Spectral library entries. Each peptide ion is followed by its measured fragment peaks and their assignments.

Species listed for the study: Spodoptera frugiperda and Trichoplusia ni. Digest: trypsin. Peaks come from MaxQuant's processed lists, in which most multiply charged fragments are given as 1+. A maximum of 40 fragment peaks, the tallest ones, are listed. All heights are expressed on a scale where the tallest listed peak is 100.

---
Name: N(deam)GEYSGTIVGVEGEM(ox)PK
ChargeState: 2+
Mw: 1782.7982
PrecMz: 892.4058
moz: [110.071,120.081,129.102,130.065,136.076,145.061,147.113,173.056,175.119,187.071,202.082,226.155,244.165,256.093,274.101,302.098,327.202,371.120,391.201,419.152,437.165,465.161,513.268,577.264,642.309,692.249,706.305,798.397,805.345,862.395,874.383,897.466,961.465,1010.551,1074.547,1168.624,1232.596,1255.655,1319.652,1569.736]
int: [14.3,13.6,34.2,17.1,54.1,18.9,26.0,35.6,19.6,15.2,27.9,20.8,80.2,14.4,22.8,100.0,21.9,15.9,26.5,15.8,18.2,23.7,23.6,32.6,23.8,34.4,27.9,70.4,20.7,84.4,14.6,56.4,61.5,20.0,20.1,28.3,27.6,30.3,23.4,17.8]
annotation: [null,null,"y1-18",null,"immonium Y","a2","y1","b2",null,"internal-GE",null,"y2-18","y2",null,"a3","b3","y3-64",null,"y3",null,"a4","b4","y5-64","y5","y6-64","b7-18","y6","y8-64",null,"y8",null,"y9-64","y9","y10-64","y10","y12-64",null,"y13-64","y13",null]
How sure: confident, 98%

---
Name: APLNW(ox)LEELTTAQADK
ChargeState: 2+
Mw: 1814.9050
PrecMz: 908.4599
moz: [110.071,120.081,129.102,130.086,136.076,141.102,147.113,155.081,169.097,175.119,183.055,183.149,211.144,212.103,228.134,239.105,243.132,254.149,262.138,282.180,288.202,325.186,333.176,372.176,396.224,425.251,467.156,485.260,527.260,532.272,633.318,739.382,778.377,806.381,976.483,1105.531,1218.607,1402.683,1466.724,1477.755]
int: [32.7,52.7,64.1,31.1,70.0,49.3,65.1,24.1,78.0,65.4,48.2,65.4,62.1,35.1,100.0,20.4,23.5,24.0,28.2,22.5,43.4,59.1,35.5,44.3,29.7,35.5,33.9,23.1,25.0,27.9,27.1,78.2,47.0,52.4,22.8,36.2,31.3,22.9,48.9,30.6]
annotation: [null,null,"y1-18","y1-17",null,"a2","y1",null,"b2",null,null,null,null,null,null,null,null,null,"y2","b3",null,"internal-PLN","y3","internal-LEE","b4",null,null,"internal-LEEL","internal-PLNW(ox)","y5","y6",null,null,null,"y9","y10","y11","y12-18","b13-17",null]
How sure: probable, 90%

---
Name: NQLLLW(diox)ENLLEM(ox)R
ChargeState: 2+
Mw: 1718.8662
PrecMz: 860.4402
moz: [115.050,120.081,132.077,174.067,175.119,199.180,209.056,226.082,227.175,243.109,258.156,293.160,311.172,321.157,322.156,339.166,356.193,387.199,451.196,452.250,469.277,500.284,564.281,613.367,690.389,691.395,727.409,791.405,856.453,920.449,1057.494,1074.521,1121.490,1138.520,1187.605,1251.603,1300.688,1364.686,1413.772,1477.781]
int: [5.2,5.0,31.4,4.9,11.9,6.9,8.4,31.7,5.8,100.0,12.7,3.7,5.3,4.8,9.4,16.5,67.4,6.8,7.7,3.9,8.9,6.1,6.2,3.7,3.4,5.2,10.3,5.1,11.1,6.9,18.1,27.9,5.6,11.7,46.4,13.1,40.7,11.0,22.3,4.2]
annotation: [null,null,null,null,"y1","internal-LL-28",null,"b2-17","internal-LL","b2","y2-64",null,null,null,"y2","b3-17","b3","y6-18(2+)","y3","b4-17","b4","y4-64","y4","y5-64",null,null,"y6-64","y6","y7-64","y7",null,"y8-64","y8-17","y8","y9-64","y9","y10-64","y10","y11-64","y11"]
How sure: probable, 90%

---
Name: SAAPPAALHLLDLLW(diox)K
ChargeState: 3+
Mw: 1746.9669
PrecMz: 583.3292
moz: [110.072,120.081,129.102,130.086,131.082,136.075,141.102,147.113,159.076,169.097,174.055,175.119,185.092,230.113,240.134,251.150,297.289,325.222,337.186,342.203,348.155,365.182,450.271,478.264,490.277,521.305,587.330,591.349,603.361,700.412,706.373,819.460,831.470,928.525,932.546,944.549,1041.611,1069.603,1421.812,1518.868]
int: [24.9,27.6,16.2,13.7,72.5,7.7,30.7,18.9,100.0,20.2,15.9,10.9,12.4,17.9,19.6,7.5,7.1,7.4,11.1,7.6,27.4,27.4,17.7,14.7,10.2,6.9,40.7,22.1,7.9,13.6,17.2,24.5,14.0,47.6,16.2,8.7,8.0,26.6,52.0,20.5]
annotation: ["immonium H",null,"y1-18","y1-17","a2",null,"internal-AP-28","y1","b2","internal-AP",null,null,null,"b3","internal-AAP","internal-LH",null,null,"internal-AAPP","internal-LLD","y2-17","y2","internal-PPAAL","y3","internal-PAALH",null,"internal-PPAALH","y4","internal-PAALHL",null,"y5","y6",null,null,"y7",null,null,"y8","y12","y13"]
How sure: probable, 90%

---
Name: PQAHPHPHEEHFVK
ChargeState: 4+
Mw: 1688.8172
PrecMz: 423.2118
moz: [110.071,115.087,120.081,129.102,130.086,147.113,162.102,166.061,181.108,198.123,203.613,207.124,209.103,226.118,235.119,246.181,267.109,285.135,297.155,354.166,364.161,365.156,393.248,396.150,406.218,434.214,437.723,630.262,640.331,668.324,777.328,788.393,925.451,1022.505,1155.502,1160.524,1183.503,1269.586,1297.578,1297.589]
int: [100.0,11.2,61.3,33.4,33.3,32.5,8.7,21.1,10.6,5.9,7.2,32.6,12.1,18.9,58.9,9.6,7.7,8.2,15.7,5.7,5.5,10.4,6.5,6.7,9.7,16.4,6.0,11.7,21.9,7.8,9.4,9.2,22.0,29.7,6.7,14.0,8.2,16.8,8.9,5.8]
annotation: ["immonium H",null,"immonium F","y1-18","y1-17","y1",null,null,"internal-AH-28","a2",null,"internal-HP-28","internal-AH","b2","internal-HP","y2","internal-HE","internal-HF","b3",null,"internal-PHE",null,"y3","internal-HEE","a4","b4",null,"internal-PHEEH","a6","b6","internal-PHEEHF","y6","y7","y8",null,"b10",null,"a11","b11",null]
How sure: confident, 99%